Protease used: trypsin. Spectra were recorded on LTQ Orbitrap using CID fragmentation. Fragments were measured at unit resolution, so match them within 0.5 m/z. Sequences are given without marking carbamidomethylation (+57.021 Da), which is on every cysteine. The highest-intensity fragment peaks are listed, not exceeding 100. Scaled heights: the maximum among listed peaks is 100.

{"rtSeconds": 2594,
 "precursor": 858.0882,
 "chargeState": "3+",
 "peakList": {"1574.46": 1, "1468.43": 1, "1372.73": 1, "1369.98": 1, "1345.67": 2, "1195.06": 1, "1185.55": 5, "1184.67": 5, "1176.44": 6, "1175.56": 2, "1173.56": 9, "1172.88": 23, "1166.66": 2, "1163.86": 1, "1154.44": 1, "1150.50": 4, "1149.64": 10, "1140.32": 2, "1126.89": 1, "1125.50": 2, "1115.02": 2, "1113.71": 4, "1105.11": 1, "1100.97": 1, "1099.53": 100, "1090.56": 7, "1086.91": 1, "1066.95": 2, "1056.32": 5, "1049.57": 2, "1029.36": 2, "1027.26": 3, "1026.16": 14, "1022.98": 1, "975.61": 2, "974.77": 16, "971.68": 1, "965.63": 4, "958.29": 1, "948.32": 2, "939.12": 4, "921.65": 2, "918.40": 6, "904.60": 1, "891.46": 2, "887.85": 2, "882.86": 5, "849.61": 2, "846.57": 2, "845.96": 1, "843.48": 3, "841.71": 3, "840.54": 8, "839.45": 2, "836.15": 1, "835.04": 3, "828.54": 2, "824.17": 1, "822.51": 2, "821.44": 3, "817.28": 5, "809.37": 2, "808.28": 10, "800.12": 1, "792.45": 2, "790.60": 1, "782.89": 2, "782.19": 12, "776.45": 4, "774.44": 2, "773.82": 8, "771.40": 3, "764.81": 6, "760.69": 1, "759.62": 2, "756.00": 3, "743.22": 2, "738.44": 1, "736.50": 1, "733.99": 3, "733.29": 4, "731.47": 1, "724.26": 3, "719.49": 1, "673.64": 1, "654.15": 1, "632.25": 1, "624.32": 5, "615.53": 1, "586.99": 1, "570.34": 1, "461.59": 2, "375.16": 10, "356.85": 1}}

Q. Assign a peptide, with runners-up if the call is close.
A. NLFPATEKLDGCTVSMALYDAAGK
Confidence: firm

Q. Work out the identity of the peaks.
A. y6 (624.32), y8 (808.28), y10 (1026.16), y11 (1125.50), y21(2+) (1099.53), y22(2+) (1172.88), b3 (375.16), b13(2+) (724.26), b14(2+) (773.82), b15(2+) (817.28), b16(2+) (882.86), b17(2+) (918.40), b18(2+) (974.77), b21(2+) (1149.64), y17-H2O(2+) (891.46), y21-H2O(2+) (1090.56), y8 M+1 (809.37), y10 M+1 (1027.26)

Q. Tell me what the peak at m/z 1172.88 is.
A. m/z 1172.88 is labelled y22(2+), which refers to the last 22 residues (FPATEKLDGCTVSMALYDAAGK), charge 2+.

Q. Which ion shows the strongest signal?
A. The peak at m/z 1099.53 is y21(2+): the last 21 residues (PATEKLDGCTVSMALYDAAGK), charge 2+.

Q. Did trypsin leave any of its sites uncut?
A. 1, located after K8.

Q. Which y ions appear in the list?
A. y6, y8, y10, y11, y21 and y22.